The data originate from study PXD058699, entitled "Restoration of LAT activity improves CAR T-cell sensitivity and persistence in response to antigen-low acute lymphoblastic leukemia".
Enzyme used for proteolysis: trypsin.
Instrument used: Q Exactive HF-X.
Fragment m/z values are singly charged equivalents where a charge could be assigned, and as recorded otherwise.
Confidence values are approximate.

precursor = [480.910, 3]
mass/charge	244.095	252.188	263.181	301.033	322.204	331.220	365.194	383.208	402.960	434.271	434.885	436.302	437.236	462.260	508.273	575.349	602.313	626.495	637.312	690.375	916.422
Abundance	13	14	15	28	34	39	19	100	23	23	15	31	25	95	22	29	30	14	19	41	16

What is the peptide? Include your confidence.
R(+6.02)PAMLDNEADGNK(+4.03) (near certain)

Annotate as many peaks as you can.
322.204 is y3+, 437.236 is y4+, 508.273 is y5+, 637.312 is y6+, 331.220 is b3+, 462.260 is b4+, 575.349 is b5+, 690.375 is b6+, 916.422 is b8-NH3+, 244.095 is NE internal

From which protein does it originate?
Ubiquitin carboxyl-terminal hydrolase 7 (USP7, Q93009), residues 634 to 646.

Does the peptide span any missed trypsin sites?
It has none.

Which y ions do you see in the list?
y3, y4, y5 and y6.